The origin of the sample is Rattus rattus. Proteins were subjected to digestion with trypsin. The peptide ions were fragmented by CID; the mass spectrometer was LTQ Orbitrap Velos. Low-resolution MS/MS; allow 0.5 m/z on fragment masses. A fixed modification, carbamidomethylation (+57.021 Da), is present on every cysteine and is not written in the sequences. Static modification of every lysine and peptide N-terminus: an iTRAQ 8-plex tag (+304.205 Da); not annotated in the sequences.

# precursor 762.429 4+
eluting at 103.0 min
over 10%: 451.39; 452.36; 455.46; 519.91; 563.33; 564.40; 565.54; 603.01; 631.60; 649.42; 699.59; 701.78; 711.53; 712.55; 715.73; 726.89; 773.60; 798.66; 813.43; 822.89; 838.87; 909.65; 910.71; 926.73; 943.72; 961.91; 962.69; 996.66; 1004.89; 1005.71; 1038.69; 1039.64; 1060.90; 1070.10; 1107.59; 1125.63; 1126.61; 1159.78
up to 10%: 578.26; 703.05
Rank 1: TATALFESPLSATVQDALQSFLK
Confidence: 0.99
Modified residues: only the fixed ones
Calculated monoisotopic mass: 3045.6848 Da
Intensity explained: 64%
Bonds covered: 11 of 22
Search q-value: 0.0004
Stretches of unproven order: T1-T3, L5-F6, P9-S11, A12-L18
Fragment ions:
  451.39 y1+
  452.36 y1+ isotope
  564.40 y2+
  565.54 y2+ isotope
  578.26 b3+
  649.42 b4+
  703.05 b11-H2O++
  711.53 y3+
  712.55 y3+ isotope
  798.66 y4+
  813.43 y12++
  909.65 b6+
  910.71 b6+ isotope
  926.73 y5+
  961.91 y15++
  1004.89 b17++ or y16++
  1038.69 b7+
  1107.59 b8-H2O+
  1125.63 b8+
  1126.61 b8+ isotope
  1159.78 b20-H2O++